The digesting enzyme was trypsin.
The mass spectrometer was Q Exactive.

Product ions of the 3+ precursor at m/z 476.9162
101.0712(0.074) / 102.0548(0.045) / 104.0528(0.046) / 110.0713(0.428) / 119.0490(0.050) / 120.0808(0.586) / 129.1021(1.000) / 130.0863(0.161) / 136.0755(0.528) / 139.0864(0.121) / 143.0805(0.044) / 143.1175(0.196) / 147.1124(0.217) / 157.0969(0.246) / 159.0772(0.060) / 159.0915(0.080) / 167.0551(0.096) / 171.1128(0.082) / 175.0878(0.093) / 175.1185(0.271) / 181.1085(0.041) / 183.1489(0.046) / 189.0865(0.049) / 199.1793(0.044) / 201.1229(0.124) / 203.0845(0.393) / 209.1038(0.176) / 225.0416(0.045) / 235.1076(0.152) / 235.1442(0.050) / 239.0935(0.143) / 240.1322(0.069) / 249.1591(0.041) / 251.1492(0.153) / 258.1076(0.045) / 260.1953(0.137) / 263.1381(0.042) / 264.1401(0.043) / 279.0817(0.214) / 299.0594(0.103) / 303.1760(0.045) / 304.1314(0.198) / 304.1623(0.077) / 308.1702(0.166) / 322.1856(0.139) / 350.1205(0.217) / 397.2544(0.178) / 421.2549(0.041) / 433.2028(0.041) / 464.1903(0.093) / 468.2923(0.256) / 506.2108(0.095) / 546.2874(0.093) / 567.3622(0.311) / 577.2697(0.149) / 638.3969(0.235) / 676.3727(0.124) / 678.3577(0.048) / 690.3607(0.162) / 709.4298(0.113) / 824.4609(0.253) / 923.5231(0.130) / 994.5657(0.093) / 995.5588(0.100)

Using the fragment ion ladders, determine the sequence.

Charge 3+ and m/z 476.9162 put the neutral mass of the precursor at 1427.727 Da.

y ladder, starting at 19.018 for water plus a proton, read from the C-terminus:
y1 147.1124: +128.0946 = K
y2 260.1953: +113.0829 = L/I
y3 397.2544: +137.0591 = H
y4 468.2923: +71.0379 = A
y5 567.3622: +99.0699 = V
y6 638.3969: +71.0347 = A
y7 709.4298: +71.0329 = A
y8 824.4609: +115.0311 = D
y9 923.5231: +99.0622 = V
y10 994.5657: +71.0426 = A
Final y -> MH+: 434.17 = an unassigned stretch

b series, read from the N-terminus, starting from a proton (1.007):
b? 157.0969: +156.0896 = possibly R, or G + V (order not shown)
b? 304.1314: +147.0345 = M(+15.99)
b? 506.2108: +202.0794 = possibly A + M, or T + T (order not shown)

Across the two ladders, b 304.1314 to the complement of y 994.5657: 131.04 = M

Combined: [gap 156.0896]M(+15.99)MAVDAAVAHLK. These steps give only the mass of each gap. L is written for L/I.

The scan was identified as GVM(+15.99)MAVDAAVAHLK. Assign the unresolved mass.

The gap of 156.0896 is GV, calculated 156.090.
Calculated mass 1427.726 Da; observed 1427.727 Da.

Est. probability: 90%
Next best: GVMM(+15.99)AVDAAVAHLK (prob. 10%)
Annotation (best match): 129.1021 is a2; 110.0713 is imm(H); 203.0845 is int. MA; 567.3622 is y5; 468.2923 is y4; 824.4609 is y8; 157.0969 is b2; 638.3969 is y6; 147.1124 is y1; 350.1205 is int. M(+15.99)MA; 279.0817 is int. M(+15.99)M; 304.1314 is b3; 143.1175 is int. AV-CO; 397.2544 is y3; 209.1038 is int. AH; 308.1702 is int. VAH; 130.0863 is y1-NH3; 251.1492 is int. HL; 322.1856 is int. AHL; 260.1953 is y2; 923.5231 is y9; 139.0864 is b2-H2O; 709.4298 is y7; 506.2108 is b5; 994.5657 is y10; 175.0878 is int. MA-CO; 171.1128 is int. AV; 240.1322 is b3-CH4SO; 104.0528 is imm(M); 258.1076 is int. DAA; 143.0805 is int. AA; 181.1085 is int. AH-CO; 421.2549 is int. VAHL